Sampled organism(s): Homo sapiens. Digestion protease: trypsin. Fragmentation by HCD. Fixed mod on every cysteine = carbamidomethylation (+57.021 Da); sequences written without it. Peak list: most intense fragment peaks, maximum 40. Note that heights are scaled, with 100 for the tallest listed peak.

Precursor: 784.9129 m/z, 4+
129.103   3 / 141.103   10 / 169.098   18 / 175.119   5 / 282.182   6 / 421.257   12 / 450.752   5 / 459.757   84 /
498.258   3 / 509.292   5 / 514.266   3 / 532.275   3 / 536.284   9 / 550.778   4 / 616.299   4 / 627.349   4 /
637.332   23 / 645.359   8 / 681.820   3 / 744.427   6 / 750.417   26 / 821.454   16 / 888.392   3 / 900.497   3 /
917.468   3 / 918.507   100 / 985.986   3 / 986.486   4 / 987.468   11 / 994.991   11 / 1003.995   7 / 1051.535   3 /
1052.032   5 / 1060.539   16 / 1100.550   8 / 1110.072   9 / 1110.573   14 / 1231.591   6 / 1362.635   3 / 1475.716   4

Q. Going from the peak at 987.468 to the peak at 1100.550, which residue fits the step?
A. A residue mass of 113.084, that of leucine or isoleucine (L/I), matches the observed gap of 113.082.

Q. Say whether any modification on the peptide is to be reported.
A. No, none.

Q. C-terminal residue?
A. Arginine (R).

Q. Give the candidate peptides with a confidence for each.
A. GKIEEDSEVLMMIKTQSSLVPALTDFVR
Reliability: very high

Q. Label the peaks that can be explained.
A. b3-H2O 2+ 141.103; b2-NH3 169.098; y1 175.119; b3-NH3 282.182; y3 421.257; y8-H2O 2+ 450.752; y8 2+ 459.757; internal-PALTD 498.258; y9 2+ 509.292; y4 536.284; b10 2+ 550.778; b11 2+ 616.299; y5 637.332; b12 2+ 681.820; y6 750.417; y7 821.454; b8 888.392; y8-H2O 900.497; y8 918.507; b9 987.468; b18-H2O 2+ 994.991; b18 2+ 1003.995; b19-H2O 2+ 1051.535; b19-NH3 2+ 1052.032; b19 2+ 1060.539; b10 1100.550; b20 2+ 1110.072; b20 2+ M+1 1110.573; b11 1231.591; b12 1362.635; b13 1475.716

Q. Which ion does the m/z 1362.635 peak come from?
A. Ion: b12. m/z: 1362.635. Corresponds to the first 12 residues (GKIEEDSEVLMM), charge 1+.